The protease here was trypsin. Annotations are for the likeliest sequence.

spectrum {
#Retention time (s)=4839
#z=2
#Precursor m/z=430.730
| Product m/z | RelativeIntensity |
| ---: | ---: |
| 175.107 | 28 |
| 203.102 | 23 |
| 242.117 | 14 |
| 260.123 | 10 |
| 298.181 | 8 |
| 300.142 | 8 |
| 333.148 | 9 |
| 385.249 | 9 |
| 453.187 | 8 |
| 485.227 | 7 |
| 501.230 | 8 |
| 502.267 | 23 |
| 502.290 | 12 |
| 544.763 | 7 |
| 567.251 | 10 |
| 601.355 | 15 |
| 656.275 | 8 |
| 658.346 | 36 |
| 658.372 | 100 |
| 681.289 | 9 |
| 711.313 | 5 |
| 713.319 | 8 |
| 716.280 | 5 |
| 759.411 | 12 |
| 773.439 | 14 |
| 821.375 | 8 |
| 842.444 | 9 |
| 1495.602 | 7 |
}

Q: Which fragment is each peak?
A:
- 175.107: a(2)
- 203.102: b(2)
- 242.117: b(3)-H2O
- 260.123: b(3)
- 502.267: y(4)
- 658.372: y(6)
- 759.411: y(7)

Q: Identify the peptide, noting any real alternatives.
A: TTGVNVNR, 0.98

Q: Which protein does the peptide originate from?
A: ABC transporter substrate-binding protein (B0X41_04260, A0AB36KBZ4, Helicobacter pylori), residues 534 to 541 (not unique: other genes encoding it, 3).

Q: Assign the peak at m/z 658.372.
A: You are looking at y(6) at m/z 658.372, which corresponds to the last 6 residues (GVNVNR), charge 1+.

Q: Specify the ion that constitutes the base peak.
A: Peak m/z 658.372 -> y(6): the last 6 residues (GVNVNR), charge 1+.